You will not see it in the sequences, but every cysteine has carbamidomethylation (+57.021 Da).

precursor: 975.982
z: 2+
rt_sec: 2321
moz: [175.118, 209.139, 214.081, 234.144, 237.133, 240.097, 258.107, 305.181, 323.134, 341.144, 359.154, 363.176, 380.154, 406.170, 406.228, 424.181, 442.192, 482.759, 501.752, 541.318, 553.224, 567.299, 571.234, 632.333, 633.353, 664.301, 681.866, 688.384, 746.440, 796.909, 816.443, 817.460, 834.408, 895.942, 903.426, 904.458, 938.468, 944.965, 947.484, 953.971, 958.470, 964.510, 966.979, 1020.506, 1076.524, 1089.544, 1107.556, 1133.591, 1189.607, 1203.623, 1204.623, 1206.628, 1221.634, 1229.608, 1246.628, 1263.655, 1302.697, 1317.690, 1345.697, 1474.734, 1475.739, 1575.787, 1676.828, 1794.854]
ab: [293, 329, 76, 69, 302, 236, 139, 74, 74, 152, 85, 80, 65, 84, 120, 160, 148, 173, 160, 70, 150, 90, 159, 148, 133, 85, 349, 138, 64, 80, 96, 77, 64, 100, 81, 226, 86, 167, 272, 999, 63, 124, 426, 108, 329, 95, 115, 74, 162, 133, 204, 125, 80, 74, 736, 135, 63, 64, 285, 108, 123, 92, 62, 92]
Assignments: 175.118 y1+, 964.510 y7+, 1206.628 y9+, 1263.655 y10+, 632.333 y10++, 681.866 y11++, 796.909 y13++, 904.458 y15++, 258.107 b2+, 359.154 b3+, 541.318 y4-NH3+, 688.384 y5-NH3+, 816.443 y6-NH3+, 947.484 y7-NH3+, 1076.524 y8-NH3+, 1189.607 y9-NH3+, 1246.628 y10-NH3+, 1345.697 y11-NH3+, 1474.734 y12-NH3+, 1575.787 y13-NH3+, 1676.828 y14-NH3+, 895.942 y15-NH3++, 240.097 b2-H2O+, 341.144 b3-H2O+, 442.192 b4-H2O+, 571.234 b5-H2O+, 966.979 p-H2O++, 1475.739 y12-NH3+ iso1
Best match: [Acetyl]-TNTTEVGLEMQFLNRR
Probability correct: 85%
Mods: acetylation on the N-terminus
Elemental formula: C82H135N25O28S
Calculated monoisotopic mass: 1949.9629 Da
Share of listed intensity explained: 52%
Cleavages seen: 8 of 15
Protein: SusC-like TonB-dependent receptor (Fjoh_0403, A5FMY7)
Residues: 742-757
Species: Flavobacterium johnsoniae
Measured neutral mass: 1949.949 Da
Stretches of unproven order: T4-E5, L8-E9, M10-R15

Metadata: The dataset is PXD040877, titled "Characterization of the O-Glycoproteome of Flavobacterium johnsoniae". The sample originates from Flavobacterium johnsoniae UW101. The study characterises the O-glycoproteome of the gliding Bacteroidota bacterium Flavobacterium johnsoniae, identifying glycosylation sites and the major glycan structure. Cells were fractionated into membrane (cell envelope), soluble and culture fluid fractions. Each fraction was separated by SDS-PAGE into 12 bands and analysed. Conditions of this sample: strain: UW101; material: soluble fraction; extract: SDS-PAGE gel bands, trypsin digest. The protease used was trypsin. Note that the instrument was Orbitrap Fusion Lumos.